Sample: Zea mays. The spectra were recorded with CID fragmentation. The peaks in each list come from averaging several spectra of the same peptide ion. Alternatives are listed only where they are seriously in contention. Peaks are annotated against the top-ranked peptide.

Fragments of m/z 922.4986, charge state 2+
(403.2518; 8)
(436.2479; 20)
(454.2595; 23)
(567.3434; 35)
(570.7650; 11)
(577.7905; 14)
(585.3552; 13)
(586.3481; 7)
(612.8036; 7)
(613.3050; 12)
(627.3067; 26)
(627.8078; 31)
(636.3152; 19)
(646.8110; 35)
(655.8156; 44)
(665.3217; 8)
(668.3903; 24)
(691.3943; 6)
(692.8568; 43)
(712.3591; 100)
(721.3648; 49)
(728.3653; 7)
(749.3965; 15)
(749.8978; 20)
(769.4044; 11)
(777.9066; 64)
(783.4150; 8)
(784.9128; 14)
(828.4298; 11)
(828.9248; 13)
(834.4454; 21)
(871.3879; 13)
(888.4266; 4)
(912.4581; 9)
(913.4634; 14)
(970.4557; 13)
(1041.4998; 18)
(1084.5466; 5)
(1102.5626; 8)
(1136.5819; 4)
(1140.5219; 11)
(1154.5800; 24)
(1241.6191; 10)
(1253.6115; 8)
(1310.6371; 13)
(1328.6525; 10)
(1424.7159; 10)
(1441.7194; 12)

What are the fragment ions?
403.25 = y4, 436.25 = b5-H2O, 454.26 = b5, 567.34 = b6, 585.36 = y6-H2O, 613.31 = int. PSVLTD, 668.39 = b7, 783.42 = b8, 912.46 = b9, 1041.50 = b10, 1154.58 = b11, 1241.62 = b12, 1310.64 = b13-H2O, 1328.65 = b13, 1441.72 = b14

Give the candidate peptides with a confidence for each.
VAPSVLTDEELSSLLLAS
Posterior probability: 0.99

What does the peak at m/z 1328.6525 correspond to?
m/z 1328.6525 is labelled b13, which refers to the first 13 residues (VAPSVLTDEELSS), charge 1+.